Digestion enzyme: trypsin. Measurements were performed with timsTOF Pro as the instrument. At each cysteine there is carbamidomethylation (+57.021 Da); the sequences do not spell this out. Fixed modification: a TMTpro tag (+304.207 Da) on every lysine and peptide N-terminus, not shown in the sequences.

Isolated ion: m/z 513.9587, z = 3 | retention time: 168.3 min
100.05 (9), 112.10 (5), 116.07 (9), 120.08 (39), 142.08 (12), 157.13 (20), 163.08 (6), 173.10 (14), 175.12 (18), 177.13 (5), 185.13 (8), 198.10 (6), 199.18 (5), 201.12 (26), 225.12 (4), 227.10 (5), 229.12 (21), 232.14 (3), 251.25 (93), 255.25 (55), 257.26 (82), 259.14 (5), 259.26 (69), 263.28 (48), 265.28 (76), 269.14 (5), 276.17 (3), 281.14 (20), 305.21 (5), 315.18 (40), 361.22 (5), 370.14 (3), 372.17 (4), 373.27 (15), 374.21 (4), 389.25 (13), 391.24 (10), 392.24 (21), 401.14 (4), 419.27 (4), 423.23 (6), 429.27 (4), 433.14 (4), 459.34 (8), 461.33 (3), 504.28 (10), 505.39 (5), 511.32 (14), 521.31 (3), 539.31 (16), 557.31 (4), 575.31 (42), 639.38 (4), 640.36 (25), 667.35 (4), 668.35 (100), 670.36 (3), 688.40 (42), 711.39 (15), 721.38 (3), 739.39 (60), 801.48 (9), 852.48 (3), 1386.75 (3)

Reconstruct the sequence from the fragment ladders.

The precursor is at m/z 513.9587, its charge is 3+, and its neutral mass is 1538.854 Da.

y series | from C-terminus | start H2O + H+ (19.018):
y1 175.12: +156.10 = R
y2 276.17: +101.05 = T
y3 389.25: +113.08 = L/I
y4 504.28: +115.03 = D
y5 575.31: +71.03 = A
y6 688.40: +113.09 = L/I
y7 801.48: +113.08 = L/I
Taking the last y ion from MH+ leaves 738.38 = residues not identified by this step

b ladder as read from the N-terminus, with a proton (1.007) as the base:
b1 392.24: +391.23 = S with the terminal +304.21
b2 539.31: +147.07 = F
b3 668.35: +129.04 = E
b4 739.39: +71.04 = A
b5 852.48: +113.09 = L/I

The matched sequence, SFEALLADLTR, has a theoretical mass of 1538.863 Da. The ladders do not distinguish L from I.

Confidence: 99%
Marked peaks: {"Imm-F": 120.08, "y1": 175.12, "y2-NH3": 259.14, "y2": 276.17, "cleaved tag": 305.21, "y3": 389.25, "b1": 392.24, "y4": 504.28, "a2": 511.32, "b2-H2O": 521.31, "b2": 539.31, "y5-H2O": 557.31, "y5": 575.31, "a3": 640.36, "b3": 668.35, "y6": 688.40, "a4": 711.39, "b4-H2O": 721.38, "b4": 739.39, "y7": 801.48, "b5": 852.48}